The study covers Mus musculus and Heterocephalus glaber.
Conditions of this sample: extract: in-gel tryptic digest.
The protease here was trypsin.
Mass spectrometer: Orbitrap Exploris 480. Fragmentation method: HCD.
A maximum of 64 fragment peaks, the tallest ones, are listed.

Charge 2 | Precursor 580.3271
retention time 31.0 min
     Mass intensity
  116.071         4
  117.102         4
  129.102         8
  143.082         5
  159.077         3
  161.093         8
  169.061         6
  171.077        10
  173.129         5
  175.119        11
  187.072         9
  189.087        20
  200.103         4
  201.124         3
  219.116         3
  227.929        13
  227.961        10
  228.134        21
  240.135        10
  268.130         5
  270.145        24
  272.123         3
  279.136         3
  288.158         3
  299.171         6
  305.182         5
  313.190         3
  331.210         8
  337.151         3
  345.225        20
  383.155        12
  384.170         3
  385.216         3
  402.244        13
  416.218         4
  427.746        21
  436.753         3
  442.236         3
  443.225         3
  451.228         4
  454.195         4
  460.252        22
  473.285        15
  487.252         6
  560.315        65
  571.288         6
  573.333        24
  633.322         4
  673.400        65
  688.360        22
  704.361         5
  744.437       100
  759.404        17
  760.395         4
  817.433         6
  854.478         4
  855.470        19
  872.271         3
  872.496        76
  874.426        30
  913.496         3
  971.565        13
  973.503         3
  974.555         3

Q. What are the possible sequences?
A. STVQALSAAGVR
Match probability: 99%

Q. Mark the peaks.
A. 744.437 [y8]; 872.496 [y9]; 560.315 [y6]; 673.400 [y7]; 270.145 [b3-H2O]; 228.134 [internal VQ]; 427.746 [y9-H2O^2]; 189.087 [b2]; 855.470 [y9-NH3]; 473.285 [y5]; 402.244 [y4]; 971.565 [y10]; 175.119 [y1]; 171.077 [b2-H2O]; 331.210 [y3]; 161.093 [a2]; 299.171 [internal VQA]; 487.252 [b5]; 143.082 [internal AA]; 173.129 [internal TV-CO]; 854.478 [y9-H2O]; 416.218 [b4]; 200.103 [internal QA]; 201.124 [internal TV]; 385.216 [y4-NH3]; 313.190 [internal QAL]; 288.158 [b3]; 436.753 [y9^2]; 159.077 [internal SA]

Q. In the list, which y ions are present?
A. y1, y3, y4, y5, y6, y7, y8, y9 and y10.

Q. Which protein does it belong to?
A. L-xylulose reductase (GW7_04107, G5BJ92, Heterocephalus glaber), residues 22 to 33; number of other genes with the same peptide: 1.